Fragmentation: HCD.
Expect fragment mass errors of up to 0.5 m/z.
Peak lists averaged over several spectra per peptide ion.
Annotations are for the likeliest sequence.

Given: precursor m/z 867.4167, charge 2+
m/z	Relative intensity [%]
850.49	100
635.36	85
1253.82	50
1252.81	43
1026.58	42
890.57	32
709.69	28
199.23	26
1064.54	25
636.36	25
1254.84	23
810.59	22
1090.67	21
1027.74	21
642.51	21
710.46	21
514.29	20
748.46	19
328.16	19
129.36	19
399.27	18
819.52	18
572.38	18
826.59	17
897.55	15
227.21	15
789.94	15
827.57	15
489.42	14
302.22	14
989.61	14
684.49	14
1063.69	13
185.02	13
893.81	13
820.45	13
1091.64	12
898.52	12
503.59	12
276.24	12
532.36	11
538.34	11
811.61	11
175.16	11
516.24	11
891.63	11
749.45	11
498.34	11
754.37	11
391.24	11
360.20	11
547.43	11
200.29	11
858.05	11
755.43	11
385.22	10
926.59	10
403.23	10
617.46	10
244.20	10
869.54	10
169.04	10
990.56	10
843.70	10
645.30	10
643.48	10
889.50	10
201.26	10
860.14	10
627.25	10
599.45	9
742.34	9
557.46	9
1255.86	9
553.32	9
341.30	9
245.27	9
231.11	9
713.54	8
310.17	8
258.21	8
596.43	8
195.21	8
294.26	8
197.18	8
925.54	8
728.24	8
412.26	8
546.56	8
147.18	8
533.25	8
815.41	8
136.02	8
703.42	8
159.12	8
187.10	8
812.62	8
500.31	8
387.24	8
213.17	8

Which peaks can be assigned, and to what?
* 147.18 = y1 +K
* 276.24 = y2 +E
* 391.24 = y3 +D
* 538.34 = y4 +M[Oxidation]
* 635.36 = y5 +P
* 748.46 = y6 +L
* 819.52 = y7 +A
* 890.57 = y8 +A
* 989.61 = y9 +V
* 1090.67 = y10 +T
* 231.11 = b2 +ET
* 258.21 = y2-H2O
* 213.17 = b2-H2O
* 328.16 = b3-NH3
* 399.27 = b4-NH3
* 514.29 = b5-NH3
* 826.59 = b8-H2O
* 897.55 = b9-H2O
* 636.36 = y5 isotope
* 749.45 = y6 isotope
* 891.63 = y8 isotope
* 990.56 = y9 isotope
* 1091.64 = y10 isotope

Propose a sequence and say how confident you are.
  ETNADITVAALPM[Oxidation]DEK | very high